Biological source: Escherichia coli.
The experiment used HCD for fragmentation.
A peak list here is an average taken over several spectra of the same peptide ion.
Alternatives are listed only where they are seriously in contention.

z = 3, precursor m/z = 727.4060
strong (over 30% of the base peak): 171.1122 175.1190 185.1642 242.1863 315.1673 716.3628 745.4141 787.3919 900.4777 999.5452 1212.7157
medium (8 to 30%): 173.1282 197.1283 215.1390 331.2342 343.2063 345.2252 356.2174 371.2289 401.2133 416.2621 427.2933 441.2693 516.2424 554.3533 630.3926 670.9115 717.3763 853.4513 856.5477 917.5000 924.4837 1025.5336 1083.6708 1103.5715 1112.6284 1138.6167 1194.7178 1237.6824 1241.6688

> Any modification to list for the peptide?
Modifications to report: none.

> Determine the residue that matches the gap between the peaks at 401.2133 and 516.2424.
Taking the difference yields 115.0291, in agreement with aspartate (D), residue mass 115.0269.

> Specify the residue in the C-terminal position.
The residue is arginine (R).

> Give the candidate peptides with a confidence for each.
{"RDVAERVLEIVLASLDEPR": 0.99}

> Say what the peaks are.
900.48 [y8], 716.36 [y6], 787.39 [y7], 999.55 [y9], 315.17 [y5 2+], 171.11 [internal VA], 175.12 [y1], 1241.67 [y11], 717.38 [y6 M+1], 401.21 [y3], 1112.63 [y10], 516.24 [y4], 343.21 [a3], 356.22 [internal LEI], 371.23 [internal VLAS]

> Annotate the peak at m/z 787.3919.
m/z 787.3919 is assigned as y7, that is, the last 7 residues (ASLDEPR), charge 1+.

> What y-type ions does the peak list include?
y1, y3, y4, y5, y6, y7, y8, y9, y10 and y11.

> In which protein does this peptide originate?
Catabolite repressor/activator (cra, P0ACP1), residues 294 to 312.